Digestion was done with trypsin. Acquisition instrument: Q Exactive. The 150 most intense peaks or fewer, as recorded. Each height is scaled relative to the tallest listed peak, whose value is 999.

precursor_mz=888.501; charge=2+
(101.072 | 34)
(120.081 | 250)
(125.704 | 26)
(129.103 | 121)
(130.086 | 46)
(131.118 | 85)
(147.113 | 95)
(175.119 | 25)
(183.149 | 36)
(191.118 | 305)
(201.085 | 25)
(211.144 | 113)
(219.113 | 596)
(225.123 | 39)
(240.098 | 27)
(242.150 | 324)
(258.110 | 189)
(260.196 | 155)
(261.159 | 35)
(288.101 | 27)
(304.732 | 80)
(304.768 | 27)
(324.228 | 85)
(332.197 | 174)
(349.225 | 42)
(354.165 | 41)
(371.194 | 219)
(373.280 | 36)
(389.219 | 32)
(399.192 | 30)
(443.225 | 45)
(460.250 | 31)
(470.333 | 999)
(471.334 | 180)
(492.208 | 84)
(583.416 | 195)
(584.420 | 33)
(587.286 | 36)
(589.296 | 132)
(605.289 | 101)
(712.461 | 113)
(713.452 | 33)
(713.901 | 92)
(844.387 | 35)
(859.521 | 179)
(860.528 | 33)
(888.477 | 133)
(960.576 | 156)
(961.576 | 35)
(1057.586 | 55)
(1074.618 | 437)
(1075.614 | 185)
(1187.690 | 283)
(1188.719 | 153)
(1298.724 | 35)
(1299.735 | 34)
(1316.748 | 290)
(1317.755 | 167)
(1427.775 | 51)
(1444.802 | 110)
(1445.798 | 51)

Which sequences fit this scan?
AFLQEINTFELPLLK [confident]

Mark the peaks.
y(4) (470.33), b(2) (219.11), y(9) (1074.62), internal-LQ (242.15), a(2) (191.12), y(11) (1316.75), y(10) (1187.69), immonium F (120.08), internal-LQE (371.19), y(5) (583.42), internal-QE (258.11), y(9) isotope (1075.61), y(4) isotope (471.33), y(7) (859.52), b(3) (332.20), y(11) isotope (1317.76), y(8) (960.58), y(2) (260.20), b(5) (589.30), y(1)-H2O (129.10), internal-LP (211.14), y(6) (712.46), y(12) (1444.80), y(1) (147.11), y(12)-H2O 2+ (713.90), internal-LPL (324.23), internal-NTFE (492.21), y(9)-NH3 (1057.59), y(12)-NH3 (1427.78), y(12) isotope (1445.80), y(1)-NH3 (130.09), b(4)-NH3 (443.23), internal-LP-CO (183.15), y(3) (373.28), y(8) isotope (961.58), internal-FL (261.16), y(11)-H2O (1298.72), immonium Q (101.07), y(11)-H2O isotope (1299.74), y(7) isotope (860.53), y(5) isotope (584.42), internal-FLQ (389.22), b(4) (460.25), internal-QE-H2O (240.10)